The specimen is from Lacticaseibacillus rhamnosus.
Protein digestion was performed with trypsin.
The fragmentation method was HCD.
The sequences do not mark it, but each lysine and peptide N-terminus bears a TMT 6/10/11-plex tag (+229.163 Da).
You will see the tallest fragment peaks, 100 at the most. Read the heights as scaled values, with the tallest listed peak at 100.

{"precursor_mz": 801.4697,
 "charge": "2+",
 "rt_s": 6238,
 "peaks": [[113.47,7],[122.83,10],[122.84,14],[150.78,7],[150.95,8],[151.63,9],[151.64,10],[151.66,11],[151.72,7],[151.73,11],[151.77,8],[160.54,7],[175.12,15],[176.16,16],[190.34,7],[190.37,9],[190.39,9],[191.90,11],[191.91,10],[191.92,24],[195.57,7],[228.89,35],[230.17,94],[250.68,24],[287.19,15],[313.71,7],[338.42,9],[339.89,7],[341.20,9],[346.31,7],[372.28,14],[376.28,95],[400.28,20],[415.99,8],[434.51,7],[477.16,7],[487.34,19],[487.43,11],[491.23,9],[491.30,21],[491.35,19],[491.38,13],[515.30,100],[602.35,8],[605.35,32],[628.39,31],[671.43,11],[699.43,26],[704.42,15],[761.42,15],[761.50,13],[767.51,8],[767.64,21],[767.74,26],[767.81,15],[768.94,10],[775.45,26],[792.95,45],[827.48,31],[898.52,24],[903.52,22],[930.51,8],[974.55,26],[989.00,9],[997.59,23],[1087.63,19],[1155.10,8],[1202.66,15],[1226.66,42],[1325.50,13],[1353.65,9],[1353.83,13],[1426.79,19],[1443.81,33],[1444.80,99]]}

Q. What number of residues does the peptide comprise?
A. Residues: 11.

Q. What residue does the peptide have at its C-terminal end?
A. That is lysine (K).

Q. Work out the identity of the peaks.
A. y(1) +K 376.28 | y(3) +ND 605.35 | y(4) +V 704.42 | y(5) +A 775.45 | y(6) +Q 903.52 | y(7) +A 974.55 | y(8) +L 1087.63 | y(9) +D 1202.66 | b(1) +G 287.19 | b(2) +I 400.28 | b(3) +D 515.30 | b(4) +L 628.39 | b(5) +A 699.43 | b(6) +Q 827.48 | b(7) +A 898.52 | b(8) +V 997.59 | b(10) +ND 1226.66 | a(2) 372.28 | a(5) 671.43 | precursor-17^2+ 792.95 | cleaved tag 230.17

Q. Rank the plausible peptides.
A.
1. GIDLAQAVNDK [99%]